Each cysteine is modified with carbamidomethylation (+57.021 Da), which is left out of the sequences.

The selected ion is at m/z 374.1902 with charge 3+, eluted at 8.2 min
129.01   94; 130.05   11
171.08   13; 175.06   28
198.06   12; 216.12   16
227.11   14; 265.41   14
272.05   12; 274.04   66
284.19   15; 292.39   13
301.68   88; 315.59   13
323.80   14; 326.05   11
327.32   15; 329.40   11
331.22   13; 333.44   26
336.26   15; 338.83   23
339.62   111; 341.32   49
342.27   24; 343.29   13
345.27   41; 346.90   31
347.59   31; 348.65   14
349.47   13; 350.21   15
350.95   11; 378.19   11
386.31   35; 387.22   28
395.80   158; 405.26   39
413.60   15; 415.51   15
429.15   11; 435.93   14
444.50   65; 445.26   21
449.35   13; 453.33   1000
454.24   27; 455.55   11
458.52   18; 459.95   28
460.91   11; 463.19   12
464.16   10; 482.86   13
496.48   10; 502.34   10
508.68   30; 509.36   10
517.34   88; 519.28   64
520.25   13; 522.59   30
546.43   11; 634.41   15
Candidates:
  SKDRDNMVR [confident, 99%]
Modifications: none | Molecular formula: C43H77N17O16S | Calculated mass: 1119.5455 Da | Bond coverage: 7 of 8 | Source protein: Plasma membrane calcium-transporting ATPase 4 (Atp2b4, Q6Q477) | Location: 617-625 | Organism: Mus musculus | Neutral mass: 1119.549 Da | Residues whose order the peaks leave open: R4-D5
Labelled peaks: 175.06 [y1], 274.04 [y2], 301.68 [b5++], 339.62 [y8-NH3+++ or y8-H2O+++], 395.80 [y6++], 405.26 [y3], 453.33 [y7++], 517.34 [y8++], 519.28 [y4], 520.25 [y4 isotope]

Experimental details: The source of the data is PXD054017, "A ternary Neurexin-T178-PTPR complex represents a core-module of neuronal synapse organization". Species in the dataset: Mus musculus and Rattus norvegicus. Conditions of this sample: material: brain membrane fraction; treatment: affinity purification with anti-NRX1-3; method: Orbitrap Elite, CID top10. The protein sample was treated with trypsin for digestion. Method used for fragmentation: CID. Expect fragment mass errors of up to 0.5 m/z.